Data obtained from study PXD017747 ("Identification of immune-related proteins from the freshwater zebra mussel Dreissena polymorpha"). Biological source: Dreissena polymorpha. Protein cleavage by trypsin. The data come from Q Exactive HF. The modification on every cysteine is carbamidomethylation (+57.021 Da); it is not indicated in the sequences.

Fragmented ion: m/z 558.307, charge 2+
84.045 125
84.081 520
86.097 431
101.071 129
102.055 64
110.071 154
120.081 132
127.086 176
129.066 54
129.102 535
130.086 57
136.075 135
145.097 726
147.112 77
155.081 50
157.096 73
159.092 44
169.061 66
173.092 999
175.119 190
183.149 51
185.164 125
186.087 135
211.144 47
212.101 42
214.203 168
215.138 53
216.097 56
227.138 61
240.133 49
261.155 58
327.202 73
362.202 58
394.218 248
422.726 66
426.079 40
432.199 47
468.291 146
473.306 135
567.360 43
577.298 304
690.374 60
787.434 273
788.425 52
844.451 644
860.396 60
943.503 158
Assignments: Imm-Q-NH3 84.045, Imm-K-NH3 84.081, Imm-L/I 86.097, Imm-Q 101.071, y1-H2O 129.102, y1-NH3 130.086, a2 145.097, y1 147.112, b2-H2O 155.081, internal-VG 157.096, b2 173.092, internal-PL-CO 183.149, internal-PL 211.144, internal-SQ 216.097, y2 261.155, y3 362.202, y7++ 394.218, y8++ 422.726, y5 577.298, y6 690.374, y7 787.434, y8 844.451, y9 943.503
Sequences that fit:
1) TAVGPLSQTNK | 99%
Formula: C47H82N14O17 | Calculated mass: 1114.5982 Da | Intensity explained: 72% | Cleavages seen: 8 of 10 | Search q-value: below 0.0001 | Precursor neutral mass: 1114.599 Da | Residues the ladder does not order: T1-A2, S7-Q8